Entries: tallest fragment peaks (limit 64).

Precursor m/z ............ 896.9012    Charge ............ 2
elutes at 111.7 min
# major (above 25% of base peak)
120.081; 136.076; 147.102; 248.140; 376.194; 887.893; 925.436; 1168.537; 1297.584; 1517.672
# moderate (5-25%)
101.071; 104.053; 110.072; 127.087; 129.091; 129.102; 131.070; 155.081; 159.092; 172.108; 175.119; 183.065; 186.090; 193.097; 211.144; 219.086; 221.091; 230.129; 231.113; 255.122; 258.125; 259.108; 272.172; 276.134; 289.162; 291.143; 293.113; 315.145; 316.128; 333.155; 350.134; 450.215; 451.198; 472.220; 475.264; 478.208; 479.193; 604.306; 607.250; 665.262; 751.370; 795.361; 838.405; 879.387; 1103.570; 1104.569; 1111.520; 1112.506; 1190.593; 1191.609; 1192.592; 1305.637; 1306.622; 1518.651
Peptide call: QFGYEGWSSFEVSGGR
Chance of being right: 99%
Competing matches: none
Modifications: none | Formula: C81H109N21O26 | Calculated mass: 1791.7853 Da | Precursor mass error: +1.4 ppm | Intensity explained: 66% | Measured neutral mass: 1791.788 Da
Peak annotations:
- 101.071: a1
- 120.081: immonium F
- 136.076: immonium Y
- 159.092: immonium W
- 175.119: y1
- 193.097: internal-GY-CO
- 221.091: internal-GY
- 248.140: a2
- 258.125: b2-H2O
- 259.108: b2-NH3
- 276.134: b2
- 289.162: y3
- 293.113: internal-YE
- 315.145: b3-H2O
- 316.128: b3-NH3
- 333.155: b3
- 350.134: internal-GYE
- 376.194: y4
- 475.264: y5
- 478.208: b4-H2O
- 479.193: b4-NH3
- 604.306: y6
- 607.250: b5-H2O
- 665.262: b6-NH3
- 751.370: y7
- 838.405: y8
- 887.893: precursor-H2O^2+
- 925.436: y9
- 1111.520: y10
- 1168.537: y11
- 1297.584: y12
- 1517.672: y14

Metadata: The sample was prepared from Chlamydomonas reinhardtii. Experimental condition: strain: 21gr (CC-1690, mt+); genotype: wild type; material: cilia. Proteins were cut into peptides with trypsin. Instrument used: Q Exactive HF. Fragmentation used: HCD.